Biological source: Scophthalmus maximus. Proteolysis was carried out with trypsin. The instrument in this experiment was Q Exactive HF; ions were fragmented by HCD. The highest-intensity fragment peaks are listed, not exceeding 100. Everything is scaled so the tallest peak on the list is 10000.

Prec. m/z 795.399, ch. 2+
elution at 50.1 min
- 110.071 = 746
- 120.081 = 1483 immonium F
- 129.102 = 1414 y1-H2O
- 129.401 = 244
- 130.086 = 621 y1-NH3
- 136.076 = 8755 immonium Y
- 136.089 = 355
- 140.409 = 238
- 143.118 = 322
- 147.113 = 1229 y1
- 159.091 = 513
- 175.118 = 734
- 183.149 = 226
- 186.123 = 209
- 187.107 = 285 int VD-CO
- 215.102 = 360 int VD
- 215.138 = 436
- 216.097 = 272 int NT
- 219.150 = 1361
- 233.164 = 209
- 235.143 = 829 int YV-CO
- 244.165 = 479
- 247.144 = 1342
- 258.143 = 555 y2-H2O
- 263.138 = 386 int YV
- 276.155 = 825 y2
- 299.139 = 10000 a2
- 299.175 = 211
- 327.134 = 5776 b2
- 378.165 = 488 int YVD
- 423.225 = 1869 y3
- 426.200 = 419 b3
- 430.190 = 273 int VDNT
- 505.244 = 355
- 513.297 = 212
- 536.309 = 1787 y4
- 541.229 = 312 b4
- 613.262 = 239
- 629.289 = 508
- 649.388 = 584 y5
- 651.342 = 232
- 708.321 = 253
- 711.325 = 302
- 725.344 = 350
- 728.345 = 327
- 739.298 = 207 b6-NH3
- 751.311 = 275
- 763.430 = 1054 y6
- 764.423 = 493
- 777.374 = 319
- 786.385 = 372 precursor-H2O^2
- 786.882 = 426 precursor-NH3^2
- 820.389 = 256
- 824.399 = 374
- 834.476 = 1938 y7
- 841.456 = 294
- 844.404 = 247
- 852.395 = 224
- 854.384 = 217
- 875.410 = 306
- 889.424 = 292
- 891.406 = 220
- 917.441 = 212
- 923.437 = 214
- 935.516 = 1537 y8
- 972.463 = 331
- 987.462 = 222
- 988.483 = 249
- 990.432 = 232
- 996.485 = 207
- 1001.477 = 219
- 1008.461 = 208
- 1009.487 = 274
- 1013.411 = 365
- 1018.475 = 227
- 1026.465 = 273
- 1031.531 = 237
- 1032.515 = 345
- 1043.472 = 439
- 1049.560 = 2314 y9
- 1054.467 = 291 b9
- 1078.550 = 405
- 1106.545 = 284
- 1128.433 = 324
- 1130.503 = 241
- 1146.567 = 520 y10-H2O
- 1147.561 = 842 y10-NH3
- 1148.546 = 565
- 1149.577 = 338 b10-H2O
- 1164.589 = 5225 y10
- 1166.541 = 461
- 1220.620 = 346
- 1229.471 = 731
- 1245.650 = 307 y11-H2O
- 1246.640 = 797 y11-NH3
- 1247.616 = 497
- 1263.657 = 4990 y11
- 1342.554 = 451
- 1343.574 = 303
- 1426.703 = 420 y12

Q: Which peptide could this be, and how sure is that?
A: YYVDNTANILFEK
Assignment confidence: 0.99
Apparently also in the isolation window: VFITDDFNDMM[Oxidation]PK (2+, m/z 794.85): y2 244.165, b2 247.144, y6 751.311, y8 1013.411, y9 1128.433, y11 1342.554